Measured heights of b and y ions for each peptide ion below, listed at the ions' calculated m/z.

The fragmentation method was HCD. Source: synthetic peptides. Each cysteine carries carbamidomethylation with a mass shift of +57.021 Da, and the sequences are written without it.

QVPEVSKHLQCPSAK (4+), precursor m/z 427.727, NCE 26
147.113	12	y1
201.621	1	y4^2+
218.150	1	y2
228.134	3	b2
281.636	1	y5^2+
305.182	2	y3
402.235	15	y4
418.892	7	y11^3+
436.224	8	b11^3+
470.737	7	y8^2+
494.257	100	y13^3+
521.265	2	b14^3+
527.280	3	y14^3+
534.785	3	y9^2+
562.265	8	y5
578.301	18	y10^2+
627.835	21	y11^2+
690.324	3	y6
692.356	12	y12^2+
740.882	6	y13^2+
803.408	4	y7
940.467	3	y8

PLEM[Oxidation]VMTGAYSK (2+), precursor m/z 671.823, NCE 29
147.113	31	y1
211.144	100	b2
234.145	43	y2
340.187	85	b3
397.208	27	y3
468.245	10	y4
487.222	15	b4
525.267	18	y5
586.291	12	b5
623.296	5	y11^2+
626.314	40	y6
717.331	7	b6
757.355	29	y7
818.379	6	b7
856.423	14	y8
875.400	5	b8
946.437	7	b9
1003.459	29	y9
1132.501	45	y10
1245.585	14	y11

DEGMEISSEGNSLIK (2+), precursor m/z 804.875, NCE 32
147.113	9	y1
245.077	31	b2
260.197	7	y2
302.098	100	b3
373.281	5	y3
433.139	15	b4
460.313	7	y4
562.181	19	b5
574.356	3	y5
631.377	18	y6
760.420	10	y7
762.297	1	b7
847.452	24	y8
934.484	80	y9
1047.568	34	y10
1176.611	24	y11
1236.469	1	b12
1307.651	2	y12
1364.673	5	y13